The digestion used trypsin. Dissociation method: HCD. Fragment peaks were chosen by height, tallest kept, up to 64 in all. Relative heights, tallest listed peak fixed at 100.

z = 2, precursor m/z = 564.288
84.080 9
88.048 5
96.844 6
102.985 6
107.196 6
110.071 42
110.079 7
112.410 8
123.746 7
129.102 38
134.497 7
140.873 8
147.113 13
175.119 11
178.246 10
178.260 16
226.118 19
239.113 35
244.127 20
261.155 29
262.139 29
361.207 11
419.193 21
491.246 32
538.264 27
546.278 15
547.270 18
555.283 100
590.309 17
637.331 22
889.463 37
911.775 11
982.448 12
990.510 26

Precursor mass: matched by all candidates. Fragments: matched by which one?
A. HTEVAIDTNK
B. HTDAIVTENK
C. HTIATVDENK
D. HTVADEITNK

HTDAIVTENK, labeled B. Tally of matched b and y ions: 7 for A, 9 for B, 5 for C and 5 for D.

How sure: 99%
Peak identities: 555.283 [precursor-H2O++]; 110.071 [Imm-H]; 129.102 [y1-H2O+]; 889.463 [y8+]; 239.113 [b2+]; 491.246 [y4+]; 261.155 [y2+]; 538.264 [b5+]; 990.510 [y9+]; 637.331 [b6+]; 244.127 [y2-NH3+]; 590.309 [y5+]; 147.113 [y1+]; 84.080 [Imm-K-NH3]